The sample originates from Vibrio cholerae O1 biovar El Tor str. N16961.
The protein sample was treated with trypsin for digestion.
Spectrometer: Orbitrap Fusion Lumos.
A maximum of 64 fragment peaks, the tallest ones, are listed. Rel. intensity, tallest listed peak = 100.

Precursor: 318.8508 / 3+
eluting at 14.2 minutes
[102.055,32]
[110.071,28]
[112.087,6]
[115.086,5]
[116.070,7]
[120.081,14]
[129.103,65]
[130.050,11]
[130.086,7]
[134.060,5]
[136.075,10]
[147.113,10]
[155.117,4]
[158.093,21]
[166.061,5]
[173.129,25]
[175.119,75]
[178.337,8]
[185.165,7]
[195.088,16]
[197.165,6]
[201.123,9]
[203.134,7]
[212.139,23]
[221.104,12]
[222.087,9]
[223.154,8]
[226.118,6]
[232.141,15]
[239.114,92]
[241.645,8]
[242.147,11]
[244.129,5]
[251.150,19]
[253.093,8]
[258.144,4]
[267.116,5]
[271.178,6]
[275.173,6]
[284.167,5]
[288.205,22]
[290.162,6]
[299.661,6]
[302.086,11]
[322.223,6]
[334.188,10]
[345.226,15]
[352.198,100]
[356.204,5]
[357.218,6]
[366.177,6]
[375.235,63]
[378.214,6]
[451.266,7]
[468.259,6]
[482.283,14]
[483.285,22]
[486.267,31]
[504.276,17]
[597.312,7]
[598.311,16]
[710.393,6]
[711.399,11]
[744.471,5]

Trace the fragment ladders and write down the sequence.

The uncharged mass of the precursor at m/z 318.8508 (3+) is 953.531 Da.

y ladder, starting at 19.018 for water plus a proton, read from the C-terminus:
y1 175.119: +156.101 = R
y2 288.205: +113.086 = L/I
y3 375.235: +87.030 = S
y4 504.276: +129.041 = E
How far from the last y ion to MH+? 450.26 = an unassigned stretch

b ions: N-terminus first, starting mass one proton (1.007):
b2 239.114: +238.107 = a gap (could be H + T, in either order)
b3 352.198: +113.084 = L/I
b4 451.266: +99.068 = V

From these steps alone: {238.107}LVESLR. L stands for leucine or isoleucine, which have the same mass.

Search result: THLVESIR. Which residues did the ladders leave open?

238.107: TH, 238.107 by calculation
The peptide's calculated mass is 953.529 Da.

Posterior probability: 99%
Marked peaks: 175.119 y1; 288.205 y2; 375.235 y3; 504.276 y4; 239.114 b2; 352.198 b3; 451.266 b4; 158.093 y1-NH3; 271.178 y2-NH3; 486.267 y4-H2O; 244.129 y4-NH3²⁺; 221.104 b2-H2O; 334.188 b3-H2O; 173.129 int(SI-CO); 201.123 int(SI); 223.154 int(HL-CO); 251.150 int(HL); 102.055 E immonium; 110.071 H immonium; 112.087 R-NH3 immonium
Further peaks fit a co-eluting peptide: LKLDHLGR [z=3] - 232.141 y2; 345.226 y3; 482.283 y4; 597.312 y5; 710.393 y6